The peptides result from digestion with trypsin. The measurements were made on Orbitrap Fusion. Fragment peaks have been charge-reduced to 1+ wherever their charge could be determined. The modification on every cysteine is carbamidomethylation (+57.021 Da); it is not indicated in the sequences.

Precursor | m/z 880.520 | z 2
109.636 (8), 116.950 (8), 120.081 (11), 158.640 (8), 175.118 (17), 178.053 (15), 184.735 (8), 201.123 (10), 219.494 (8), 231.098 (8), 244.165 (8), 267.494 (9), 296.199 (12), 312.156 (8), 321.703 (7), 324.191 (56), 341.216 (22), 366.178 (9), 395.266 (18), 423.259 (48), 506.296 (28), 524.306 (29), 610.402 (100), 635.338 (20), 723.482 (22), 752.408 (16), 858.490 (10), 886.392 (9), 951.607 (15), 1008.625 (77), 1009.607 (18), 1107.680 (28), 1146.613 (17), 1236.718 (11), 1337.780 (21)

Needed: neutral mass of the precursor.
1759.025 Da [(m/z − 1.00728) × 2].

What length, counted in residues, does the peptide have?
Length: 16 residues.

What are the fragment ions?
175.12: y1 +R
610.40: y5
723.48: y6 +L
951.61: y8 +DI
1008.63: y9 +G
1107.68: y10 +V
1236.72: y11 +E
1337.78: y12 +T
324.19: b3 +[-17.0265]-QVI
423.26: b4 +V
524.31: b5 +T
752.41: b7 +EV
506.30: b5-H2O
635.34: b6-H2O
296.20: a3
395.27: a4
201.12: internal VT
231.10: internal TE

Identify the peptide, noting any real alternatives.
#1 [-17.0265]-QVIVTEVGDILPPLKR, probability 99%

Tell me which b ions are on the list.
b3, b4, b5 and b7.

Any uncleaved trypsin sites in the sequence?
1 altogether: after K15.

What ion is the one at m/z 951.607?
The peak at m/z 951.607 is y8: the last 8 residues (DILPPLKR), charge 1+.

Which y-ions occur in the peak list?
y1, y5, y6, y8, y9, y10, y11 and y12.